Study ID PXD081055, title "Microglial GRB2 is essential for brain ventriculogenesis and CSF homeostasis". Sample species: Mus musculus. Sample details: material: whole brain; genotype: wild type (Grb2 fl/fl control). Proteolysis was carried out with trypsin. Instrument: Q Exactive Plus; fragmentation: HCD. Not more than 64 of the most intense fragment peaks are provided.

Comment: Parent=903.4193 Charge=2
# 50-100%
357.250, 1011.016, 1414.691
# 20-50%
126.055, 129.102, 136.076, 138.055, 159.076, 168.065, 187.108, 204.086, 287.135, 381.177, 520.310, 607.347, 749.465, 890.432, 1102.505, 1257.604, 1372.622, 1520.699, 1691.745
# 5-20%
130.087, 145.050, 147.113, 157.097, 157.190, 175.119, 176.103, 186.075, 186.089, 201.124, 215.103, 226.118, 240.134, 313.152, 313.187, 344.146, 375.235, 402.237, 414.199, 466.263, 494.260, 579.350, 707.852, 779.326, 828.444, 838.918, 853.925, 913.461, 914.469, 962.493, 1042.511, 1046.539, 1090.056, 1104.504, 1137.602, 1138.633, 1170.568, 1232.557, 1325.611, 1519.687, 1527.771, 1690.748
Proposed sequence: TGQFDSQEYTEYPLK - almost certain, 99%
Modified residues: none
Molecular formula: C81H116N18O29
Monoisotopic mass: 1804.8156 Da
Explained intensity: 31%
Backbone bonds with an ion: 10 of 14
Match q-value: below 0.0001
Organism: Mus musculus
Order not fixed by the main ion series: T1-G2, Y9-E11, P13-L14
Fragment assignments: 129.10 is y1-18, 130.09 is y1-17, 136.08 is immonium Y, 147.11 is y1, 159.08 is b2, 287.14 is b3, 357.25 is y3, 520.31 is y4, 913.46 is y7, 914.47 is y7 iso1, 1042.51 is y8, 1170.57 is y9, 1257.60 is y10, 1372.62 is y11, 1519.69 is y12, 1520.70 is y12 iso1